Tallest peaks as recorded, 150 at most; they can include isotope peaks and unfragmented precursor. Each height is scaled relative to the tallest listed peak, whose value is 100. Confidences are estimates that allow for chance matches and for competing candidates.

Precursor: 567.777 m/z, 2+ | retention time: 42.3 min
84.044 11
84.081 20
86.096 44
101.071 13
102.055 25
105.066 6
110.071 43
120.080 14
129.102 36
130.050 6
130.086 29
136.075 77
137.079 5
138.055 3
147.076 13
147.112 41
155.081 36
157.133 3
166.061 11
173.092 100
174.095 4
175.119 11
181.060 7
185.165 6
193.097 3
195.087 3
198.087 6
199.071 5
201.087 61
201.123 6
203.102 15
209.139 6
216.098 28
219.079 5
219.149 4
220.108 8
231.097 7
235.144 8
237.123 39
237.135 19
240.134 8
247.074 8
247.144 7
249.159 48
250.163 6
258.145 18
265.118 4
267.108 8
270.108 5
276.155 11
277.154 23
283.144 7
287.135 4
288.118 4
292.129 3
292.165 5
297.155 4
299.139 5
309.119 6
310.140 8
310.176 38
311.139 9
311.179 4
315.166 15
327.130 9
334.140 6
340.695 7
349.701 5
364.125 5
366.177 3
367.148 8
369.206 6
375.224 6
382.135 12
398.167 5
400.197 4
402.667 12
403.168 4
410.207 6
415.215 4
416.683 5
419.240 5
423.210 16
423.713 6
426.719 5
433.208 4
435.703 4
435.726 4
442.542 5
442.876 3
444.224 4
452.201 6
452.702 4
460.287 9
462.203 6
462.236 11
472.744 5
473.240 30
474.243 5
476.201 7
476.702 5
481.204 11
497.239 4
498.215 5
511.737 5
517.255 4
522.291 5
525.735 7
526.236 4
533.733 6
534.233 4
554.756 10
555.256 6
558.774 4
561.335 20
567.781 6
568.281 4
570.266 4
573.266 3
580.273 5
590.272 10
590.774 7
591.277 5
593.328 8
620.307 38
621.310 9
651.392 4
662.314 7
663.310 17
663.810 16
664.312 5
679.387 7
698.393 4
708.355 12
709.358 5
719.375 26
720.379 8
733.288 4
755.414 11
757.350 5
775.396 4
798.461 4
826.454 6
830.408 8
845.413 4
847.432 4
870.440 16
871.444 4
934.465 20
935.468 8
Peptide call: AESQVFYYK (confidence 99%)
Molecular formula: C54H75N11O16
Theoretical neutral mass: 1133.5393 Da
Share of listed intensity explained: 42%
Bond coverage: 7 of 8
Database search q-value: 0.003
Fragment annotation: y1 (147.112) | y2 (310.176) | y3 (473.240) | y4 (620.307) | y5 (719.375) | y6 (847.432) | y7 (934.465) | b2 (201.087) | b3 (288.118) | b6 (662.314) | y1-H2O (129.102) | y1-NH3 (130.086) | y2-H2O (292.165) | y6-NH3 (830.408) | b3-H2O (270.108) | b4-H2O (398.167) | b5-H2O (497.239) | b5-NH3 (498.215) | a2 (173.092) | prec-H2O(2+) (558.774) | internal-SQV-H2O (297.155) | internal-SQV (315.166) | internal-VFY (410.207) | internal-SQVF (462.236) | internal-VFYY (573.266) | Imm-E-H2O (84.044) | Imm-K-NH3 (84.081) | Imm-Q (101.071) | Imm-E (102.055) | Imm-F (120.080) | Imm-Y (136.075) | Imm-Y isotope (137.079) | a2 isotope (174.095) | y2 isotope (311.179) | y3 isotope (474.243) | y4 isotope (621.310) | y5 isotope (720.379) | y7 isotope (935.468)

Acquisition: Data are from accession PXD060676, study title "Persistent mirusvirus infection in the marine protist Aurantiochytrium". The study asks whether two mirusvirus-like genomic elements in the marine protist Aurantiochytrium limacinum, an episome (AurliV-1) and a chromosomal integrant (AurliV-2), are expressed and produce virions. Proteomes of cells grown in standard medium and under starvation were compared by label-free DDA and DIA LC-MS/MS to detect and quantify viral proteins. Conditions of this sample: organism: Aurantiochytrium limacinum; strain: ATCC MYA-1381. The sample was digested using trypsin. Spectra were recorded on Orbitrap Fusion Lumos using HCD fragmentation.